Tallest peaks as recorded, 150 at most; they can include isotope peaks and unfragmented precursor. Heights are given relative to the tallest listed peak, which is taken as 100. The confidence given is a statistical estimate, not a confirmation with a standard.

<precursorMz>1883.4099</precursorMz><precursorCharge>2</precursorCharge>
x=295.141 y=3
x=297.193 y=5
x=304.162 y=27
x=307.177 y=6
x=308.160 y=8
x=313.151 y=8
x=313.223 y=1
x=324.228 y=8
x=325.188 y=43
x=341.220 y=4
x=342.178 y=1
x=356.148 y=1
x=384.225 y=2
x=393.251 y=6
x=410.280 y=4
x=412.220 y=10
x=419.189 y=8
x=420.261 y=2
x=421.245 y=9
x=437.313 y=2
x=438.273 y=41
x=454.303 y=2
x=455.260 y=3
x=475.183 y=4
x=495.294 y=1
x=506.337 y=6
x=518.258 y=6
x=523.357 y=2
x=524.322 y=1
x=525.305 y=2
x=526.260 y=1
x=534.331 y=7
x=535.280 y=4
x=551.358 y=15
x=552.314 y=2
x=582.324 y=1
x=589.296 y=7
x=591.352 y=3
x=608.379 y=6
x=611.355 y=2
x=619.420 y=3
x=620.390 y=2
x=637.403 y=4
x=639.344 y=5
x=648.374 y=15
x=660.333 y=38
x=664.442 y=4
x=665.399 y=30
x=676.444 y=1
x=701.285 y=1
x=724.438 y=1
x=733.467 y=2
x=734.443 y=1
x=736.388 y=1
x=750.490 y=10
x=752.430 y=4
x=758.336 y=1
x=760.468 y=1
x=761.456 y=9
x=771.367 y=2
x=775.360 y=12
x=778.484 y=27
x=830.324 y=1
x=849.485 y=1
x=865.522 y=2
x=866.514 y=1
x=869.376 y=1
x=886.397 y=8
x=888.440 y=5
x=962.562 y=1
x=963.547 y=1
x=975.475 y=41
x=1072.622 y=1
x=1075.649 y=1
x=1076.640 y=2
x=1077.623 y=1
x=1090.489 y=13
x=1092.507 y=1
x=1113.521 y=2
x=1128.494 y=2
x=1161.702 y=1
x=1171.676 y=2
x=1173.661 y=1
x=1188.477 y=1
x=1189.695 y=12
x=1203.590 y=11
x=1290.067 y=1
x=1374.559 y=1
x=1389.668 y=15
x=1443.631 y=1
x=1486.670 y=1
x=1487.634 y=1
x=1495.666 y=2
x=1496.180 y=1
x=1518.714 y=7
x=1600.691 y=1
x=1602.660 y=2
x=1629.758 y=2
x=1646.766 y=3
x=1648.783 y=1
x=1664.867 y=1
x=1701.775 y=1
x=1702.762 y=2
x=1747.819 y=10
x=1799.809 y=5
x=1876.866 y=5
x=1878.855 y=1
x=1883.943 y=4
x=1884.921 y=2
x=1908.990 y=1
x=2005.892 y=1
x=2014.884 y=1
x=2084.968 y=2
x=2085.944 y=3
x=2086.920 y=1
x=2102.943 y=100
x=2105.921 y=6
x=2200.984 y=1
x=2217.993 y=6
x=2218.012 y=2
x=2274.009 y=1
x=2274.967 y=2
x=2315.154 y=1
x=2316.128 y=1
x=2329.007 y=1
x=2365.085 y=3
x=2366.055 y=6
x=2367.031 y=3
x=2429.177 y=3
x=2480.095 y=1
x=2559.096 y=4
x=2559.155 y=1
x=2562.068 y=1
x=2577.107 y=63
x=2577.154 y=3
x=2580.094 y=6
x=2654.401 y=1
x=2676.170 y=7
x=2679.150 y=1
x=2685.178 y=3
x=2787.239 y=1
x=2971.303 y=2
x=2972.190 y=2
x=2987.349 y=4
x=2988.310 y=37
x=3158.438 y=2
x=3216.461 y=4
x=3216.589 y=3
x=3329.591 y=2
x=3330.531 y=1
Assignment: NPIIIGGLPSQVPDFDPEETQEWLDSLDAAVDER
Confidence in the match: 99%
Lower-ranked matches: n/a
Modified residues: none
Formula: C166H253N41O59
Monoisotopic mass: 3764.8057 Da
Explained intensity: 74%
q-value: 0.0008
Protein's organism: Streptomyces rimosus
Measured neutral mass: 3764.805 Da
Residues whose order the peaks leave open: N1-I3, P9-S10, Q11-V12, D14-F15, L24-D25, E33-R34
Fragment assignments: y18 = 2102.943; y22 = 2577.107; b3 = 325.188; b4 = 438.273; y9 = 975.475; y6 = 660.333; b7 = 665.399; b8 = 778.484; y2 = 304.162; b7-NH3 = 648.374; y12 = 1389.668; b5 = 551.358; y7 = 775.360; b12 = 1189.695; y11 = 1203.590; PSQV internal = 412.220; a8 = 750.490; y15 = 1747.819; b4-NH3 = 421.245; b8-NH3 = 761.456; y3 = 419.189; PSQ internal = 313.151; PII internal = 324.228; b3-NH3 = 308.160; y13 = 1518.714; y5 = 589.296; b5-NH3 = 534.331; b3-H2O = 307.177; y4 = 518.258; b6 = 608.379; y19 = 2217.993; a3 = 297.193; y16 = 1876.866; y8 = 888.440; y22-H2O = 2559.096; a4 = 410.280; IIGG internal = 341.220; a7 = 637.403; PDFD internal = 475.183; y14 = 1646.766; b6-NH3 = 591.352; PSQ-H2O internal = 295.141; y18-NH3 = 2085.944; PIII internal = 437.313; y18-H2O = 2084.968; b4-H2O = 420.261; b12-H2O = 1171.676; y14-NH3 = 1629.758; y28 = 3158.438; y26-NH3 = 2971.303; a12 = 1161.702; b11-H2O = 1072.622; b10 = 962.562; y24-NH3 = 2787.239; y7-NH3 = 758.336; y17 = 2005.892; b8-H2O = 760.468; PEE internal = 356.148; y21 = 2480.095

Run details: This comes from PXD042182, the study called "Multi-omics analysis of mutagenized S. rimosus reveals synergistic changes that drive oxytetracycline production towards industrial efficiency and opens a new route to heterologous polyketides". Derived from Streptomyces rimosus subsp. rimosus. Digestion enzyme: trypsin. Acquired on Q Exactive HF. Fragments with a clear isotope pattern were recalculated as singly charged ions.